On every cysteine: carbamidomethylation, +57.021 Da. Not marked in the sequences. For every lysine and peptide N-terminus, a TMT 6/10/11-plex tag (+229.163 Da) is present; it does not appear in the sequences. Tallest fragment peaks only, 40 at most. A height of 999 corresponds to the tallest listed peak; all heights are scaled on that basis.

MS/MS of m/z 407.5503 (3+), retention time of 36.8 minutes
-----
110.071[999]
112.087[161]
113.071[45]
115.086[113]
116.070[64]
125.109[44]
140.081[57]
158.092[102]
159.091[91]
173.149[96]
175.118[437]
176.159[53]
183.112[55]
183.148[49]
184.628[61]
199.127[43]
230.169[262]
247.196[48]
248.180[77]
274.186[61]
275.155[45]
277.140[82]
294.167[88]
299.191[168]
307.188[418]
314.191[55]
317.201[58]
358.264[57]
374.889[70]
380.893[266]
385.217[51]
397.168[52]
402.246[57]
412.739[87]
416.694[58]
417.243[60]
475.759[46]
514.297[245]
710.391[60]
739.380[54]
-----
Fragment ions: y1 = 175.118; y3 = 417.243; y4 = 514.297; y7++ = 412.739; b1 = 397.168; y1-NH3 = 158.092; y6-NH3 = 710.391; precursor-H3PO4+++ = 374.889; Imm-R-NH3 = 112.087; whole tag = 230.169
Sequence: S[Phospho]PGRPLER, 0.99
Mods: phosphorylation on S1 | Molecular formula: C46[13C]4H87N15[15N]O17P | Theoretical neutral mass: 1219.6277 Da | Precursor mass error: +1.1 ppm | Intensity explained: 31% | Backbone bonds with an ion: 4 of 7 | Protein match: Citron Rho-interacting kinase (CIT, O14578) | Stretches of unproven order: P2-R4, L6-E7

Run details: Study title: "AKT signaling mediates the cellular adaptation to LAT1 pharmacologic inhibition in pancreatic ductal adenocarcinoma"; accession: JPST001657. The sample is from Homo sapiens. The protease used was trypsin. Data were collected on Q Exactive.